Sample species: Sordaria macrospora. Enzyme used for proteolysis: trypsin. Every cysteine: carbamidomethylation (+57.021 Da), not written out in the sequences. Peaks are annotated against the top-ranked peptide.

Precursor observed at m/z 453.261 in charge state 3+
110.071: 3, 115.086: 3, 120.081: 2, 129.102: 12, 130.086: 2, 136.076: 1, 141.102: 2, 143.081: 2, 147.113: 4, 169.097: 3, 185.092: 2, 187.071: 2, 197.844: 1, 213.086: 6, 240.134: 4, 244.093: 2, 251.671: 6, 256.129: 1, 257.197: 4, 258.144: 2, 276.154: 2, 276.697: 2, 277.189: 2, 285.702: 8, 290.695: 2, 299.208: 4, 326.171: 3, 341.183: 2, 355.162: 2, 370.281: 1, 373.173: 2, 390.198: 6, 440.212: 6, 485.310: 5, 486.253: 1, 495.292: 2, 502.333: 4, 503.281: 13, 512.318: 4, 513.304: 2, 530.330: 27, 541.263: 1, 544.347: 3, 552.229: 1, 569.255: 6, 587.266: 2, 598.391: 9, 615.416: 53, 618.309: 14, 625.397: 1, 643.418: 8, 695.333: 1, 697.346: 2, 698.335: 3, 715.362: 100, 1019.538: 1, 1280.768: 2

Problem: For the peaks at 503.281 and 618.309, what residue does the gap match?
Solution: A difference of 115.028 is observed; it matches aspartate (D), residue mass 115.027.

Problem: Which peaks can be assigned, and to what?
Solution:
b2++	129.102
y1-NH3	130.086
y1	147.113
int. PD-CO	185.092
int. PD	213.086
int. NE	244.093
b2	257.197
y2-H2O	258.144
y2	276.154
int. IPD	326.171
y3-NH3	373.173
y3	390.198
int. PDLN	440.212
y4-NH3	486.253
a5	502.333
y4	503.281
b5-H2O	512.318
b5-NH3	513.304
b5	530.330
int. PDLNE	569.255
a6	615.416
y5	618.309
b6-H2O	625.397
b6	643.418
y6-H2O	697.346
y6-NH3	698.335
y6	715.362

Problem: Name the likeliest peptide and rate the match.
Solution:
#1 KKSSVIPDLNEK - almost certain, 99%

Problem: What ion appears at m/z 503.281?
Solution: The ion y4 accounts for m/z 503.281: the last 4 residues (LNEK), charge 1+.

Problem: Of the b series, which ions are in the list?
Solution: b2, b5 and b6.

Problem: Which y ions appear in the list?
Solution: y1, y2, y3, y4, y5 and y6.